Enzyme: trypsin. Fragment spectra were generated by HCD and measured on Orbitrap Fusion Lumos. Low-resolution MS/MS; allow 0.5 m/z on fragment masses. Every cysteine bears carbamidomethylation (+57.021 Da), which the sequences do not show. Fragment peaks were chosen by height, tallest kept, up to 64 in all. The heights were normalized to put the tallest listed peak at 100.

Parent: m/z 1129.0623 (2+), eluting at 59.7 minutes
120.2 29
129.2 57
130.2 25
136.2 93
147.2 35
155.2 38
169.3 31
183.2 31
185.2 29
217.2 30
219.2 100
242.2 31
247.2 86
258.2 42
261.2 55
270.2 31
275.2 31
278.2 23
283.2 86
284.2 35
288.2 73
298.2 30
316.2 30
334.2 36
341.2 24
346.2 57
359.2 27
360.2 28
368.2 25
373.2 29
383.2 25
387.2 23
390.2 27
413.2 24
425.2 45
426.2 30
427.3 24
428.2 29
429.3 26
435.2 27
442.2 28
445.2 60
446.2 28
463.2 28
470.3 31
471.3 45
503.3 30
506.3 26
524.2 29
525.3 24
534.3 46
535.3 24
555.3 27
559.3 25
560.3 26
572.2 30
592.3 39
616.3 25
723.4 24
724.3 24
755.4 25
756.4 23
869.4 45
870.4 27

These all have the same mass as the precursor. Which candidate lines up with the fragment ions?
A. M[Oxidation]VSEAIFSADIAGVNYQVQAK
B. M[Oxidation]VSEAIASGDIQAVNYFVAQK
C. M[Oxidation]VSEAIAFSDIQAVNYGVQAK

Candidate B. For the b and y ions, the match counts are 7 for A, 11 for B and 7 for C.

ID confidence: 99%
Peak annotations: 147.2 is y1 | 275.2 is y2 | 346.2 is y3 | 445.2 is y4 | 592.3 is y5 | 755.4 is y6 | 869.4 is y7 | 247.2 is b2 | 334.2 is b3 | 463.2 is b4 | 534.3 is b5 | 129.2 is y1-H2O | 428.2 is y4-NH3 | 316.2 is b3-H2O | 219.2 is a2 | 435.2 is a4 | 506.3 is a5 | 136.2 is immonium Y | 870.4 is y7 isotope